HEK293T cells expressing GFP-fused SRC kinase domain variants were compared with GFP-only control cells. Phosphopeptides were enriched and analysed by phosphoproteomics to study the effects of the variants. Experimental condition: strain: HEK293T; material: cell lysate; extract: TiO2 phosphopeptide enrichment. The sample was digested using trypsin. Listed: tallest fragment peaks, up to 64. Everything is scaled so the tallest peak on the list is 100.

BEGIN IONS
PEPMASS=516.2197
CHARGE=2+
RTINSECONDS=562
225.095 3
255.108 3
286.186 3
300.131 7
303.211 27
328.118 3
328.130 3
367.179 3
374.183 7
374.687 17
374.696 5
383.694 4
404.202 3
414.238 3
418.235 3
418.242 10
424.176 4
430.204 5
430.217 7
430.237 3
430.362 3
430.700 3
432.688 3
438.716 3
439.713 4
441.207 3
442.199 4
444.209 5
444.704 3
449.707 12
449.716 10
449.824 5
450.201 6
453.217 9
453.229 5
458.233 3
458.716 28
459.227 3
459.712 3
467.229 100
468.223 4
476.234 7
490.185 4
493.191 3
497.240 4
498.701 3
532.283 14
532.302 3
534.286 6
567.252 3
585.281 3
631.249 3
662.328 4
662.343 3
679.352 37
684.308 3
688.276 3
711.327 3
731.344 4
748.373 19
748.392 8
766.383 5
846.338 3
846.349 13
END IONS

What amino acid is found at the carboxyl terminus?
Arginine, i.e. R.

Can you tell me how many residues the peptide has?
Number of residues: 8.

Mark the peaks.
- y2, 303.211
- y3, 418.242
- y4, 532.283
- y5, 679.352
- y6, 846.349
- y2-NH3, 286.186
- y5-NH3, 662.328
- y6-H3PO4, 748.373
- y6-H3PO4^2, 374.687
- y7-H3PO4^2, 438.716
- b3-H3PO4, 255.108
- b6-H3PO4, 631.249
- parent-H3PO4^2, 467.229

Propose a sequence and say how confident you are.
GQS(+79.97)FNDKR
Confidence: 99%
Alternative assignments: none close

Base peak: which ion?
The peak at m/z 467.229 belongs to parent-H3PO4^2, i.e. the whole peptide after loss of phosphoric acid.

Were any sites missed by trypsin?
1 skipped, after K7.

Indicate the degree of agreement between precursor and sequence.
Error +1.5 ppm vs. calculated m/z 516.2189.

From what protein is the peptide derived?
Isoform 2 of Disks large homolog 1 (DLG1, Q12959-2), residues 668 to 675.